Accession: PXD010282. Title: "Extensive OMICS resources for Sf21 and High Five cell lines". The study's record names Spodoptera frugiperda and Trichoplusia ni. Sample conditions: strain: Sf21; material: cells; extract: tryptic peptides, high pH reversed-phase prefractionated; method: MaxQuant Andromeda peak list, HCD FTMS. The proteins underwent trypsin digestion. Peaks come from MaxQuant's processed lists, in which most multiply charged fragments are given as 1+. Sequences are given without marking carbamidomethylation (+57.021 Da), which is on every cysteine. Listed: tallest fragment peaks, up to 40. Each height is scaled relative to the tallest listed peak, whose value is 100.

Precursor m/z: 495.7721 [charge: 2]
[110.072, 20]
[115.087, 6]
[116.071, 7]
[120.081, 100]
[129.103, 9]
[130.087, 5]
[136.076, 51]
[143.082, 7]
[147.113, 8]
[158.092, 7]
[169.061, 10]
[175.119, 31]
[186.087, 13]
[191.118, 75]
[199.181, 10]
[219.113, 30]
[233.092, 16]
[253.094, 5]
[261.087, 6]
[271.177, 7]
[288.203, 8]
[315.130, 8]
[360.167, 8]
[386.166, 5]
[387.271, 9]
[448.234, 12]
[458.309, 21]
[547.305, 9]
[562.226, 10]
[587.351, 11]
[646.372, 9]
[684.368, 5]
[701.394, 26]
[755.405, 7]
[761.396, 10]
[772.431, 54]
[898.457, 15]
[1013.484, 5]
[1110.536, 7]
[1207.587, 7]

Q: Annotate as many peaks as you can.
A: Imm-F = 120.081 | y1-NH3+ = 158.092 | y1+ = 175.119 | int AN = 186.087 | a2+ = 191.118 | b2+ = 219.113 | y2-NH3+ = 271.177 | y2+ = 288.203 | int ANE = 315.130 | int ANEA = 386.166 | y3+ = 387.271 | y4+ = 458.309 | y5+ = 587.351 | y6-NH3+ = 684.368 | y6+ = 701.394 | y7-NH3+ = 755.405 | y7+ = 772.431

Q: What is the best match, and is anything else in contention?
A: AFANEAVIR [near certain, 99%]

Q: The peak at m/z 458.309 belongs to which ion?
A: The peak at m/z 458.309 belongs to y4+, i.e. the last 4 residues (AVIR), charge 1+.

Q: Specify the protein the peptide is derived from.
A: 2-oxoglutarate dehydrogenase, mitochondrial (LOC118281649, A0A9R0F0T0, Spodoptera frugiperda), residues 178 to 186.